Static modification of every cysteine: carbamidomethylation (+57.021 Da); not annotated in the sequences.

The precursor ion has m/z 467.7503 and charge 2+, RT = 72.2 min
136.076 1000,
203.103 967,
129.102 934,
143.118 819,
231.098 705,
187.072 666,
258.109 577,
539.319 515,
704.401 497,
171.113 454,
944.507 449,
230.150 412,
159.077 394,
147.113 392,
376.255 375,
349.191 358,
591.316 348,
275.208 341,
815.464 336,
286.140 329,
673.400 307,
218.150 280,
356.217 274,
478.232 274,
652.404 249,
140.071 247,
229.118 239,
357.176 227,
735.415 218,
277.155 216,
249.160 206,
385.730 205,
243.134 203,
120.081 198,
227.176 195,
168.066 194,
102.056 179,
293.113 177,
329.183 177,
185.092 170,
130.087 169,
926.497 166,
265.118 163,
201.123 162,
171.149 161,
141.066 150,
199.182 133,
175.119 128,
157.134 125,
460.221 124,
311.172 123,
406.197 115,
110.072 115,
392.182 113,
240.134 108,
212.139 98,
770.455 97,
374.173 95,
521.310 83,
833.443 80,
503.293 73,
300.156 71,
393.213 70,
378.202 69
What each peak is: 147.113 (y1 +K), 218.150 (y2 +A), 349.191 (y3 +M), 478.232 (y4 +E), 591.316 (y5 +L), 704.401 (y6 +L), 833.443 (y7 +E), 231.098 (b2 +TE), 129.102 (y1-H2O), 130.087 (y1-NH3), 201.123 (y2-NH3), 460.221 (y4-H2O), 203.103 (a2), 356.217 (ELL internal), 374.173 (LEM internal), 102.056 (imm. E)
Candidate peptides:
1. TELLEMAK: 99%
Chemical formula: C40H71N9O14S
Theoretical neutral mass: 933.4841 Da
Share of listed intensity explained: 32%
From protein: K Homology domain-containing protein (DPMN_129122, A0A9D4H8G3)
Protein positions: 417-424
Apparently also in the isolation window: VADAVEYLYTKK/3 at m/z 467.25, with 171.113 (b2), 275.208 (y2), 286.140 (b3), 357.176 (b4), 376.255 (y3), 539.319 (y4), 652.404 (y5), 815.464 (y6), 944.507 (y7)

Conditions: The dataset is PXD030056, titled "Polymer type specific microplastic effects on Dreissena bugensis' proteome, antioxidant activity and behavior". The material is from Dreissena rostriformis bugensis. The sample: material: digestive gland. Proteins were subjected to digestion with trypsin. Instrument of acquisition: Q Exactive HF-X.